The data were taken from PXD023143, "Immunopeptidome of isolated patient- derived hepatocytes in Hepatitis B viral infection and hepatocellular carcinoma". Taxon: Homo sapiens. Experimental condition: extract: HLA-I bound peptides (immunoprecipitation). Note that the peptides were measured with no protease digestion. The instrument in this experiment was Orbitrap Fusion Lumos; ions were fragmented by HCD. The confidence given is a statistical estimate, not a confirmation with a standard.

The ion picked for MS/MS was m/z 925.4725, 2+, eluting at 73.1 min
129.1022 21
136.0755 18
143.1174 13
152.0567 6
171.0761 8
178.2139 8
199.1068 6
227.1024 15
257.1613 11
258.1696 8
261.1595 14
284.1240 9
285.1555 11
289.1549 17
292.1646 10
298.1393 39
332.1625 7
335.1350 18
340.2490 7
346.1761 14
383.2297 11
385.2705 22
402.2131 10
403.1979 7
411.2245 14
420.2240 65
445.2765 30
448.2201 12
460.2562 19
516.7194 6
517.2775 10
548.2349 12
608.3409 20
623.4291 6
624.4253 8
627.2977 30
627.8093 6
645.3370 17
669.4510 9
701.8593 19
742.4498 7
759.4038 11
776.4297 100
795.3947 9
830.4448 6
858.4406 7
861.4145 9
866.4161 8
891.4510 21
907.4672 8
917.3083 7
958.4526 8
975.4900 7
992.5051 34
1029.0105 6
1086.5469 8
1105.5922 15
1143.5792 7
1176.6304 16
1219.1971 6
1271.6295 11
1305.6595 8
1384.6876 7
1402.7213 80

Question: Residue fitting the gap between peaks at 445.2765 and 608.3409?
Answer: Observed 163.0644, residue mass 163.0633, matched to tyrosine (Y).

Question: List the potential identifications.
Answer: GLGGYPEAITDPAYKGQI (prob. 0.99)

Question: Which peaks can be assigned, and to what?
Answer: immonium Y (136.0755), a(2) (143.1174), internal PE-CO (199.1068), internal PE (227.1024), a(4) (257.1613), internal DPA (284.1240), b(4) (285.1555), internal YK (292.1646), internal PEA (298.1393), internal PAY (332.1625), internal PEAI (411.2245), a(5) (420.2240), y(4) (445.2765), b(5) (448.2201), internal PAYK (460.2562), internal PAYKG (517.2775), y(5) (608.3409), internal PEAITD (627.2977), internal PAYKGQ (645.3370), y(13)^2 (701.8593), y(7)-NH3 (759.4038), y(7) (776.4297), a(9) (830.4448), b(9) (858.4406), y(8) (891.4510), y(9)-NH3 (975.4900), y(9) (992.5051), y(10) (1105.5922), y(11) (1176.6304), y(12) (1305.6595), y(13) (1402.7213)

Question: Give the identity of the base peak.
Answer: m/z 776.4297 is identified as y(7), representing the last 7 residues (PAYKGQI), charge 1+.